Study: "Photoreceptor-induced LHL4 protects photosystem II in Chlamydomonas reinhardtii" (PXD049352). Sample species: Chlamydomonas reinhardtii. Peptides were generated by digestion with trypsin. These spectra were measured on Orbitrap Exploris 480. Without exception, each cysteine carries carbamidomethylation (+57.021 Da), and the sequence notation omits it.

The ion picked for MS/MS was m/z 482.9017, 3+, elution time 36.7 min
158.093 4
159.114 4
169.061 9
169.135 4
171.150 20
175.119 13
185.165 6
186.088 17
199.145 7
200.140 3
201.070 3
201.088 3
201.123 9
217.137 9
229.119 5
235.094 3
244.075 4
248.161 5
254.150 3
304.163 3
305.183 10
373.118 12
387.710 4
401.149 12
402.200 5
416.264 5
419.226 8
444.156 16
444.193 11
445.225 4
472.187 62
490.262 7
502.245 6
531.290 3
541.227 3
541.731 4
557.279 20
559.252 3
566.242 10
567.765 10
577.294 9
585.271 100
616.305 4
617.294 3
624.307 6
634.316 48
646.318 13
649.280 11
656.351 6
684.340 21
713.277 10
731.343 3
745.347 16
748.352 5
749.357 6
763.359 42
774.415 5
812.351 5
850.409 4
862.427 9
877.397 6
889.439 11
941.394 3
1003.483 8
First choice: M[+15.9949]AAE[-18.0106]AIVEGSANGTK
Estimated confidence: likely
Neutral mass: 1445.683 Da
Fragment assignments: [(585.271, "b6"), (472.187, "b5"), (634.316, "y7"), (763.359, "y8"), (684.340, "b7"), (557.279, "a6"), (186.088, "internal AN"), (745.347, "y8-H2O"), (401.149, "b4"), (444.193, "a5"), (305.183, "y3"), (862.427, "y9"), (577.294, "y6"), (201.123, "internal VE-CO"), (419.226, "y4"), (490.262, "y5"), (402.200, "y4-NH3"), (229.119, "internal VE"), (248.161, "y2"), (616.305, "y7-H2O"), (158.093, "internal AN-CO"), (617.294, "y7-NH3"), (201.070, "b2-H2O")]